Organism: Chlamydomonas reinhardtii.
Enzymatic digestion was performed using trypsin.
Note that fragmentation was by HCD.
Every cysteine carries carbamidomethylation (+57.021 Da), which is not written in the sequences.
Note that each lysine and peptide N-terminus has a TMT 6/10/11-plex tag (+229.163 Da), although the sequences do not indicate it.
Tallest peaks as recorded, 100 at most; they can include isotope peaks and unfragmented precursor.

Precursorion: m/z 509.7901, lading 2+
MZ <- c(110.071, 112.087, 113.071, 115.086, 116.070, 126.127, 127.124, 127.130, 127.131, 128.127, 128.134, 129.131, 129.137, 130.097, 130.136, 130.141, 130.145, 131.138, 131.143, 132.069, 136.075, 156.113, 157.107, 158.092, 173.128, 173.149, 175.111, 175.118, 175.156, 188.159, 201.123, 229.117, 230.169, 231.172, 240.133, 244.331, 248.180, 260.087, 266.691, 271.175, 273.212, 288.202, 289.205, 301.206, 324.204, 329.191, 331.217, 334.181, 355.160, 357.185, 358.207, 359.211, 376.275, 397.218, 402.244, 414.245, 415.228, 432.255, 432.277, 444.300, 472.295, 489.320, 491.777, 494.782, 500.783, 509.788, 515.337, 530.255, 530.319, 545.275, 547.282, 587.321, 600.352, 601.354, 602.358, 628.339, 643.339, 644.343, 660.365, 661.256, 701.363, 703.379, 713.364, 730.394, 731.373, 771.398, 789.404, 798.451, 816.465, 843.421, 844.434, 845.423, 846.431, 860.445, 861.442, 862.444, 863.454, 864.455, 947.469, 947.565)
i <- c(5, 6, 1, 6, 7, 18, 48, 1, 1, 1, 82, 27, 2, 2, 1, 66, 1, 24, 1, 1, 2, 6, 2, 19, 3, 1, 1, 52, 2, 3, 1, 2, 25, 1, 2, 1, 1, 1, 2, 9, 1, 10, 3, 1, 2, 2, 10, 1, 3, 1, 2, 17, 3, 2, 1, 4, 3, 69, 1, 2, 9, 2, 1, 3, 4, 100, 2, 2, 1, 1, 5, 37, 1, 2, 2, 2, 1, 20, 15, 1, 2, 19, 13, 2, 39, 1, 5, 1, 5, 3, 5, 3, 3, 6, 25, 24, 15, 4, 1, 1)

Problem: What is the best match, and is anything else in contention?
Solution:
  ELDGSLR, probability 0.99

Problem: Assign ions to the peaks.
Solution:
m/z 175.118: y1
m/z 288.202: y2
m/z 432.255: y4
m/z 547.282: y5
m/z 660.365: y6
m/z 359.211: b1
m/z 472.295: b2
m/z 587.321: b3
m/z 644.343: b4
m/z 731.373: b5
m/z 157.107: y1-H2O
m/z 158.092: y1-NH3
m/z 271.175: y2-NH3
m/z 358.207: y3-NH3
m/z 414.245: y4-H2O
m/z 415.228: y4-NH3
m/z 530.255: y5-NH3
m/z 643.339: y6-NH3
m/z 713.364: b5-H2O
m/z 331.217: a1
m/z 444.300: a2
m/z 703.379: a5
m/z 500.783: prec-H2O 2+
m/z 509.788: prec 2+
m/z 173.128: internal SL-CO
m/z 201.123: internal SL
m/z 229.117: internal LD
m/z 260.087: internal DGS
m/z 112.087: imm. R-NH3
m/z 230.169: cleaved tag
m/z 126.127: tag reporter
m/z 127.124: tag reporter
m/z 127.130: tag reporter
m/z 127.131: tag reporter
m/z 128.127: tag reporter
m/z 128.134: tag reporter
m/z 129.131: tag reporter
m/z 129.137: tag reporter
m/z 130.136: tag reporter
m/z 130.141: tag reporter
m/z 130.145: tag reporter
m/z 131.138: tag reporter
m/z 131.143: tag reporter
m/z 231.172: cleaved tag iso1
m/z 289.205: y2 iso1

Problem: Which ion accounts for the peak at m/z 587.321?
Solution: m/z 587.321 = b3; the first 3 residues (ELD), charge 1+.

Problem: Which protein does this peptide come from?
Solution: EF-hand domain-containing protein (CHLRE_17g718900v5, A0A2K3CQ62), residues 963 to 969.

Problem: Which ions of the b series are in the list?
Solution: b1, b2, b3, b4 and b5.

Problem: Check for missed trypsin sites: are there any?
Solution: No.